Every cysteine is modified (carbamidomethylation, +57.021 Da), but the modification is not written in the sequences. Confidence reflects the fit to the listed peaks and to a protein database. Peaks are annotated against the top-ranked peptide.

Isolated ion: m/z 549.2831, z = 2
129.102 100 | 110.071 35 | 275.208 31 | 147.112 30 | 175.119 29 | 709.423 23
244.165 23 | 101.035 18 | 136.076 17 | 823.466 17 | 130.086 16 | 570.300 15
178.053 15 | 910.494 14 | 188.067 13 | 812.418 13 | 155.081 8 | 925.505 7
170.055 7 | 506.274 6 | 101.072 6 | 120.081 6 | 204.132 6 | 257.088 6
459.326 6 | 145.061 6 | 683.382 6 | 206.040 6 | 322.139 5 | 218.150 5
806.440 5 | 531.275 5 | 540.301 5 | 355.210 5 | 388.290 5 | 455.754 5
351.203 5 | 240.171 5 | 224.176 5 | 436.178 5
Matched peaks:
ion	m/z
y1 +K	147.11
y2 +K	275.21
y3 +I	388.29
y4 +A	459.33
y6 +SY	709.42
y6 2+	355.21
y7 +N	823.47
y8 +S	910.49
y8 2+	455.75
b1 +[Carbamyl]-G	101.04
b2 +S	188.07
y1-H2O	129.10
y1-NH3	130.09
y7-NH3	806.44
b2-H2O	170.06
b3-H2O	257.09
internal-SYA	322.14
internal-NSYA	436.18
Y immonium	136.08
Peptide: [Carbamyl]-GSSNSYAIKK, 0.85
Mods: carbamylation on the N-terminus
Explained intensity: 60%
Bond coverage: 8 of 9
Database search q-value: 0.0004
Source protein: Small ribosomal subunit protein uS7 (RPS5, P46782)
Species: Homo sapiens
Residues whose order the peaks leave open: S5-Y6

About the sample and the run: This one is from Homo sapiens. The sample was digested using trypsin. Mass spectrometer used: Q Exactive. Fragments with a clear isotope pattern were recalculated as singly charged ions.